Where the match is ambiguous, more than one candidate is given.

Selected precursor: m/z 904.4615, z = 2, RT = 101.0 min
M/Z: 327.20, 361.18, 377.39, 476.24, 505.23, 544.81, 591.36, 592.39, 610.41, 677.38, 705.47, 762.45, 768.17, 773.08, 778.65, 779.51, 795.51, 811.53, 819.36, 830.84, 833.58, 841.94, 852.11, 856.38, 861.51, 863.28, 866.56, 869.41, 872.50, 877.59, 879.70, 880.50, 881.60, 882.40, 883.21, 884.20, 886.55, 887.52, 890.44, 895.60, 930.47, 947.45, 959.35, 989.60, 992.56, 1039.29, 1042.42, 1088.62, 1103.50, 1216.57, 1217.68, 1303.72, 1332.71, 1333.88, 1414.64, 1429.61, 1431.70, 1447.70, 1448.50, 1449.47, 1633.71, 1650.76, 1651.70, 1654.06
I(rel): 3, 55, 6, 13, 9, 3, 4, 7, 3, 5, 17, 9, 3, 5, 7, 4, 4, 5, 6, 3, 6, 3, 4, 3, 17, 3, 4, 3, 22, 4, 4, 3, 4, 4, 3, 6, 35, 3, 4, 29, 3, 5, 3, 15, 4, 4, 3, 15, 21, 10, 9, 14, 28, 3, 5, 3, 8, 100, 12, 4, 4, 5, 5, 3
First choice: [TMT6plex]-FQSIGVQVEDDWR
Posterior probability: 0.99
Molecular formula: C78[13C]4H123N20[15N]O25; Mass error: -1.1 ppm; Intensity explained: 68%; Cleavages seen: 12 of 12; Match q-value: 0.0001; From protein: Disks large-associated protein 4 (DLGAP4, Q9Y2H0); Protein positions: 688-700; Species: Homo sapiens; Neutral mass: 1806.908 Da; Residues the ladder does not order: none
Fragment ions:
- 361.18: y2
- 377.39: b1
- 476.24: y3
- 505.23: b2
- 591.36: y4
- 592.39: b3
- 677.38: a4
- 705.47: b4
- 762.45: b5
- 819.36: y6
- 833.58: a6
- 861.51: b6
- 895.60: prec-H2O^2+
- 930.47: y7-NH3
- 947.45: y7
- 989.60: b7
- 1088.62: b8
- 1103.50: y9
- 1216.57: y10
- 1217.68: b9
- 1303.72: y11
- 1332.71: b10
- 1333.88: b10 isotope
- 1414.64: y12-NH3
- 1431.70: y12
- 1447.70: b11
- 1633.71: b12

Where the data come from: Sample: Homo sapiens. Sample conditions: fraction: 5. The peptides result from digestion with trypsin. Spectra were recorded on Orbitrap Fusion Lumos using CID fragmentation. Low-resolution MS/MS; allow 0.5 m/z on fragment masses.